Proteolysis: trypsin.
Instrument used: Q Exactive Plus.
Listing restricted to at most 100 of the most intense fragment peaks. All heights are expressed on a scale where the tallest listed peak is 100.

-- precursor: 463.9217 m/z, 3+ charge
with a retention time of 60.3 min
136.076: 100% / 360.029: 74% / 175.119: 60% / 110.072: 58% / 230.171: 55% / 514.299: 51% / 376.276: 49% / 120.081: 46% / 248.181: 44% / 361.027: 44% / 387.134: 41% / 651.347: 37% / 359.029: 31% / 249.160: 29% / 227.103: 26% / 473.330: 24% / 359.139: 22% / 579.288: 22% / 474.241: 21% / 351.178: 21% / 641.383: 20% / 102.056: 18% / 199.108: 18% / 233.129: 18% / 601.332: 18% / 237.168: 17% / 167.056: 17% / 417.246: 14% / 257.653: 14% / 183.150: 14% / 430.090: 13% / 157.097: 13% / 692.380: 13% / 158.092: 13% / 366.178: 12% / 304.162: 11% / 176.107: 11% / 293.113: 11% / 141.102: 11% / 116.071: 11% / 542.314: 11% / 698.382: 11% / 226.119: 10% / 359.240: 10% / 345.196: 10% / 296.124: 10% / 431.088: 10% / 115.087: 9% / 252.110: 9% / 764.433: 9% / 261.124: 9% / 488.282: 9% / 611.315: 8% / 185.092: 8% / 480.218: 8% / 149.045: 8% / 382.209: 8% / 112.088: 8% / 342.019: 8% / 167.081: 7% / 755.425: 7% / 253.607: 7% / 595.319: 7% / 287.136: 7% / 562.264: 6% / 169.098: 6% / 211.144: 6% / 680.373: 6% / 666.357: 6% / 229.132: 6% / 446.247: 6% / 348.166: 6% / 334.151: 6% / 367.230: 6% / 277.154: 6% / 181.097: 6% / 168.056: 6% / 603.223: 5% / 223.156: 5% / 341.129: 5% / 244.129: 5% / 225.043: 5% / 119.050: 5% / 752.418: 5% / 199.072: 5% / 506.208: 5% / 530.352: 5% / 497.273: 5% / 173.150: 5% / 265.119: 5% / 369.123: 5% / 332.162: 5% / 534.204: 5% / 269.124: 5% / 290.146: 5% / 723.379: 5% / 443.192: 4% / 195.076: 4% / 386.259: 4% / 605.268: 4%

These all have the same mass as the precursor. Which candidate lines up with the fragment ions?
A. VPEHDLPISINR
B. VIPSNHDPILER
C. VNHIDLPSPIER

Candidate C, VNHIDLPSPIER. b and y ions with a match: 1 for A, 3 for B and 11 for C.

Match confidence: 99%
Matched peaks:
imm(E) 102.056
imm(H) 110.072
imm(R-NH3) 112.088
y1-NH3 158.092
y1 175.119
y4^2 257.653
y2-NH3 287.136
b5^2 290.146
y2 304.162
b3-NH3 334.151
b3 351.178
HID internal 366.178
y3 417.246
b4-H2O 446.247
NHID internal 480.218
y4-NH3 497.273
y4 514.299
b5-NH3 562.264
b5 579.288
y5 601.332
y6-H2O 680.373
b6 692.380
y6 698.382